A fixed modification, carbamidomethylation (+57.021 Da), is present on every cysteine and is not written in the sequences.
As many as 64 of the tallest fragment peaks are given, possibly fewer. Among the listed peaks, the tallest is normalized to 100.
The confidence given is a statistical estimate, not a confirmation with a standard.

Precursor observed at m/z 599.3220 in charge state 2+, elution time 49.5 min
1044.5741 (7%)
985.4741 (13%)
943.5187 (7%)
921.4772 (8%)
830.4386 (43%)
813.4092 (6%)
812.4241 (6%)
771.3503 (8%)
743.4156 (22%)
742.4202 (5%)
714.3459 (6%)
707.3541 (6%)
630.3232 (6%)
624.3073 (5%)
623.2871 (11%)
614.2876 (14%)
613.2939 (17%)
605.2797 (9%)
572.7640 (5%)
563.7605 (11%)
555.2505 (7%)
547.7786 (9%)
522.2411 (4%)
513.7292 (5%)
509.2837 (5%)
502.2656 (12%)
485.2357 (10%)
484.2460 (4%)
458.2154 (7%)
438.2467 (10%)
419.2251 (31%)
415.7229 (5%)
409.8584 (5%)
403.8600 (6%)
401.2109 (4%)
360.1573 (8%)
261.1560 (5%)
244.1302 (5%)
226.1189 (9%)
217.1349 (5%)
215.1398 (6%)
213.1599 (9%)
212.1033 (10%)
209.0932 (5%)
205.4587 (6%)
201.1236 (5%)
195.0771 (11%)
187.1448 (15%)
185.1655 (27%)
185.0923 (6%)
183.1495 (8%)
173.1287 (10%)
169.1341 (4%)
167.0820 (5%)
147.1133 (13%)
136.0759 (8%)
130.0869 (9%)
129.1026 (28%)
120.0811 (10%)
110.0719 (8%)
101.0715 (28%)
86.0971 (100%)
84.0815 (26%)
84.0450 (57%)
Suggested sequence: VITLM[Oxidation]DAPGHK (99%)
Mods: oxidation on M5
Elemental formula: C52H88N14O16S
Bond coverage: 6 of 10
Protein match: HBS1-like protein (HBS1L, Q9Y450)
Taxon: Homo sapiens
Measured neutral mass: 1196.629 Da
Matched peaks:
immonium L/I: 86.0971
y1-H2O: 129.1026
a2: 185.1655
immonium K-NH3: 84.0815
y1: 147.1133
y9: 985.4741
y4: 438.2467
b2: 213.1599
y1-NH3: 130.0869
internal-APG: 226.1189
immonium H: 110.0719
y9-CH4SO: 921.4772
y7: 771.3503
y6: 624.3073
y5: 509.2837
y9-H2O++: 484.2460

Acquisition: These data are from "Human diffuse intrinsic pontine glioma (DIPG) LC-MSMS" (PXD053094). Sample from Homo sapiens. The peptides result from digestion with trypsin. Acquisition: HCD on Q Exactive HF.